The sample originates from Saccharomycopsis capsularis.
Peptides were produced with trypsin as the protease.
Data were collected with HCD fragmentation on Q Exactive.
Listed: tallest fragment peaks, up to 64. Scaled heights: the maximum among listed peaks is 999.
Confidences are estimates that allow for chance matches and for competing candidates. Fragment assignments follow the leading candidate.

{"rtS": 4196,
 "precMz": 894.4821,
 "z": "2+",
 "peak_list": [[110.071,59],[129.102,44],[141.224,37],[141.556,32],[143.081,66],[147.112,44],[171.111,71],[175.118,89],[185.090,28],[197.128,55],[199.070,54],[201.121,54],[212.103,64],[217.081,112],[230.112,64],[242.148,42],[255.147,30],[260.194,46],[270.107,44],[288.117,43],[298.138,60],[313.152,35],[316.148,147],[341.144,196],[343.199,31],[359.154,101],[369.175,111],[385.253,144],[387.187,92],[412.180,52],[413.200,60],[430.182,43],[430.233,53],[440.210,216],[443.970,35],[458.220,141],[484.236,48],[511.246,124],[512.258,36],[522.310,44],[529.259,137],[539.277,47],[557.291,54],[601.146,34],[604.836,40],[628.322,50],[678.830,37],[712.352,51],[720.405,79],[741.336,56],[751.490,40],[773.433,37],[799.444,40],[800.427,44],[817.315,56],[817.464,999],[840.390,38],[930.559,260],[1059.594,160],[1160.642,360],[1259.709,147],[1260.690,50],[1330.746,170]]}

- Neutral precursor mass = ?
  It comes to 1786.950 Da, via (m/z − 1.00728) × 2.

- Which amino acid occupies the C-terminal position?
  Residue: arginine (R).

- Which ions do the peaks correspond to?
  175.12 y1 +R | 385.25 y3 +PI | 522.31 y4 +H | 720.41 y6 +PT | 817.46 y7 +P | 930.56 y8 +L | 1059.59 y9 +E | 1160.64 y10 +T | 143.08 b2 +AA | 230.11 b3 +S | 628.32 b7 | 799.44 y7-H2O | 800.43 y7-NH3 | 212.10 b3-H2O | 840.39 b9-H2O | 171.11 internal VA | 110.07 Imm-H

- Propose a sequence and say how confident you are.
  1) AASDVAITELPPTHPIR	98%

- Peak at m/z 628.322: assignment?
  The peak at m/z 628.322 belongs to b7, i.e. the first 7 residues (AASDVAI), charge 1+.

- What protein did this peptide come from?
  14-3-3 family protein (DASC09_063320, A0AAV5QVW4, Saccharomycopsis crataegensis), residues 155 to 171.

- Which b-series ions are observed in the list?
  b2, b3 and b7.